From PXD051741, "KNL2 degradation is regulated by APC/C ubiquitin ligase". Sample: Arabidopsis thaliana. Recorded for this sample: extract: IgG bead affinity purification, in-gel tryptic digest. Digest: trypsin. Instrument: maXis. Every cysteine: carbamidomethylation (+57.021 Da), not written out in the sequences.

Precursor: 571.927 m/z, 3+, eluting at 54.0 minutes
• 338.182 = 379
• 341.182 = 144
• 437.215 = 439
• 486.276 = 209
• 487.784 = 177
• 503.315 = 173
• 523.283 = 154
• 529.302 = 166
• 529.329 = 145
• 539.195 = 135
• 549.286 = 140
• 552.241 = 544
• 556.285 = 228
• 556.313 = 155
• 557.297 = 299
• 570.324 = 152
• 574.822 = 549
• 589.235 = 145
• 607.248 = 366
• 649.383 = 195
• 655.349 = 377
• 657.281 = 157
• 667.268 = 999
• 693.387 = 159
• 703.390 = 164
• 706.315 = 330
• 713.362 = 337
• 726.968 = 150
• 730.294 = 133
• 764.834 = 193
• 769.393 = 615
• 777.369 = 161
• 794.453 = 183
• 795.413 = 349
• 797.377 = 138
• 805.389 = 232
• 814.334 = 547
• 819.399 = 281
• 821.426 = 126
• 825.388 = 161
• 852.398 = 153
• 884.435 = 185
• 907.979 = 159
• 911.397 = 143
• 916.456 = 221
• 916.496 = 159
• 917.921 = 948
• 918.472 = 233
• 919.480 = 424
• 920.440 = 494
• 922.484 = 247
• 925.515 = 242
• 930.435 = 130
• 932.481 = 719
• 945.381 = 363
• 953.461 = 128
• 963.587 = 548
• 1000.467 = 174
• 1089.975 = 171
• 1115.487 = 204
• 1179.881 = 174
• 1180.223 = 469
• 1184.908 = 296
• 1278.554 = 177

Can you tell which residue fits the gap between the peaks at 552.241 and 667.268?
Here the gap is 115.027, a match for aspartate (D) with its residue mass of 115.027.

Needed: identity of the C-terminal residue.
Arginine, i.e. R.

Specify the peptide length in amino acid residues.
Length: 14 residues.

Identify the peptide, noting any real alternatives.
SHIFAVNMFDDFDR
Confidence: very strong, 99%

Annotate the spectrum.
- 437.215: y3
- 552.241: y4
- 667.268: y5
- 814.334: y6
- 945.381: y7
- 338.182: b3
- 556.285: b5
- 655.349: b6
- 769.393: b7

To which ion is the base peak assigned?
m/z 667.268 corresponds to y5, i.e. the last 5 residues (DDFDR), charge 1+.

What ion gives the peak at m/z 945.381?
You are looking at y7 at m/z 945.381, which corresponds to the last 7 residues (MFDDFDR), charge 1+.

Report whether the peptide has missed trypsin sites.
It has none.